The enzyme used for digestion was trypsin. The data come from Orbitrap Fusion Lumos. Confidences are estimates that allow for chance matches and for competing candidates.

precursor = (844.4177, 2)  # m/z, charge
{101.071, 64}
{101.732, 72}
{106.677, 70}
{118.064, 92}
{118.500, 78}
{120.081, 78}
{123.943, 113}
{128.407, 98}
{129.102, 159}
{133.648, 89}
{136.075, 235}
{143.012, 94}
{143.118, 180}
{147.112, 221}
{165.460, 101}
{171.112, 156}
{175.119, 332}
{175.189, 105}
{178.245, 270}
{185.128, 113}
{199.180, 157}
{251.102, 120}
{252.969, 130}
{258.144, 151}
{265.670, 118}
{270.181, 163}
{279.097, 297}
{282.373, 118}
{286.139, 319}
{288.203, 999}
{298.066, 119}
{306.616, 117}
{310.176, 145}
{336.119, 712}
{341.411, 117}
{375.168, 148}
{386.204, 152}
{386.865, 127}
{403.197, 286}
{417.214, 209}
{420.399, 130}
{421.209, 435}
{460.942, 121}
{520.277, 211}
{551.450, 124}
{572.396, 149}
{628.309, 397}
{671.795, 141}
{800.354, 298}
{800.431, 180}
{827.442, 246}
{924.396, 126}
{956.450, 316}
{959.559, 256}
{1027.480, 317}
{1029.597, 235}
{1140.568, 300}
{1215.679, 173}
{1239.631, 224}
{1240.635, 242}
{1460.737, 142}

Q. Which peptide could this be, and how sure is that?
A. YDGIVLAGVGDGNFYK
Confidence: 99%

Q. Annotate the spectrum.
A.
immonium F: 120.081
y1-H2O: 129.102
immonium Y: 136.075
y1: 147.112
a2: 251.102
internal GIV: 270.181
b2: 279.097
internal DGI: 286.139
y2: 310.176
b3: 336.119
y5: 628.309
y7: 800.354
y9: 956.450
y10: 1027.480
y11: 1140.568
y12: 1239.631
y12 isotope: 1240.635

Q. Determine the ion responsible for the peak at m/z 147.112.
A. m/z 147.112 is due to y1, that is, the last residue (K), charge 1+.

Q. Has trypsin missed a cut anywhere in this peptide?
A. It has none.